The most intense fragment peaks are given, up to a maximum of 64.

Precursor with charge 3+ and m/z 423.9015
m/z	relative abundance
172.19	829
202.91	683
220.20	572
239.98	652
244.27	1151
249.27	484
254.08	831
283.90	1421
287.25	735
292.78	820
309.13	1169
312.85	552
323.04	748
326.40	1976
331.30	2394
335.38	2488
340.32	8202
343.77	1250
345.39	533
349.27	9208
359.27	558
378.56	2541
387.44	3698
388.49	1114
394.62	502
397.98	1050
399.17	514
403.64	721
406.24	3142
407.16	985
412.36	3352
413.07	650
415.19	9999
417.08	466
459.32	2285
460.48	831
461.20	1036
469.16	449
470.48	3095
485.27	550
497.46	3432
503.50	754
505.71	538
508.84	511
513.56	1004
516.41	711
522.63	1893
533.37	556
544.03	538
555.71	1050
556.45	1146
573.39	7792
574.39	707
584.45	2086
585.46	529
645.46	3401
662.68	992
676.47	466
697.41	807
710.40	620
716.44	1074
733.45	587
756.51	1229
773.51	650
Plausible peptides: {"RPGSVSLNQSPK": "99%"}
Precursor mass error: -0.8 ppm
Backbone bonds with an ion: 7 of 11
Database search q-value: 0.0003
Assigned peaks: 244.27 = y2 +PK; 331.30 = y3 +S; 459.32 = y4 +Q; 573.39 = y5 +N; 287.25 = y5 2+; 343.77 = y6 2+ +L; 773.51 = y7 +S; 387.44 = y7 2+; 508.84 = y10 2+ +GSV; 497.46 = b5; 249.27 = b5 2+; 584.45 = b6 +S; 292.78 = b6 2+; 697.41 = b7 +L; 349.27 = b7 2+; 406.24 = b8 2+ +N; 470.48 = b9 2+ +Q; 756.51 = y7-NH3; 283.90 = b6-H2O 2+; 340.32 = b7-H2O 2+; 556.45 = y5-NH3 or a6; 460.48 = y4 isotope; 574.39 = y5 isotope; 585.46 = b6 isotope

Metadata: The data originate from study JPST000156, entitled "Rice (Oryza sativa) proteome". Taxon: Oryza sativa. Proteins were digested with trypsin. The mass spectrometer used for acquisition was LTQ Orbitrap. MS2 resolution: low (0.5 m/z tolerance).